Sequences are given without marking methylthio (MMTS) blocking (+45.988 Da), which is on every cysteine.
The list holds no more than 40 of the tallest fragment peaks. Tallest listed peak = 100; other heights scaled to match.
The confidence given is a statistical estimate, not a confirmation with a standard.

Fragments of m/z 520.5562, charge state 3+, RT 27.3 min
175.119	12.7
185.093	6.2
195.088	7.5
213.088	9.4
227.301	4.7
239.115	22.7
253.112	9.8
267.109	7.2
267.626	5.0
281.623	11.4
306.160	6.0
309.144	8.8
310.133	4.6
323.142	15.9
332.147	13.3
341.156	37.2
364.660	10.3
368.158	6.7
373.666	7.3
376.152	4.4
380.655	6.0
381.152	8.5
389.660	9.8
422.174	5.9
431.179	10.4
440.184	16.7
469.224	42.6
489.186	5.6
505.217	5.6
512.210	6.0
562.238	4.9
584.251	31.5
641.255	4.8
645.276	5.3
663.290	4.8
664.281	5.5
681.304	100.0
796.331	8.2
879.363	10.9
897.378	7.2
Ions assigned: 175.119 y_1 | 306.160 y_2 | 469.224 y_3 | 584.251 y_4 | 681.304 y_5 | 341.156 y_5 2+ | 796.331 y_6 | 897.378 y_7 | 239.115 b_2 | 368.158 b_3 | 505.217 b_4 | 253.112 b_4 2+ | 562.238 b_5 | 281.623 b_5 2+ | 663.290 b_6 | 332.147 b_6 2+ | 879.363 b_8 | 440.184 b_8 2+ | 664.281 y_5-NH3 | 389.660 y_6-H2O 2+ | 645.276 b_6-H2O | 323.142 b_6-H2O 2+ | 373.666 b_7-H2O 2+ | 431.179 b_8-H2O 2+ | 185.093 internal DP-CO | 195.088 internal HG | 213.088 internal DP | 267.109 internal HE | 376.152 internal PDY
Candidate: THEHGTTDPDYMR - 0.99
Modifications: none | Calculated monoisotopic mass: 1558.6471 Da | Intensity explained: 86% | Bond coverage: 11 of 12 | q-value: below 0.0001

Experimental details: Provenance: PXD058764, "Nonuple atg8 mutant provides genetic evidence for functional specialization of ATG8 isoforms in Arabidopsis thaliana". Organism(s): Arabidopsis thaliana. Recorded for this sample: strain: Col-0; material: seedlings, 7-day-old; extract: streptavidin pull-down of biotinylated proteins, on-bead trypsin digest. Protein digestion was performed with trypsin. Instrument: Orbitrap Exploris 480 (fragmentation by HCD).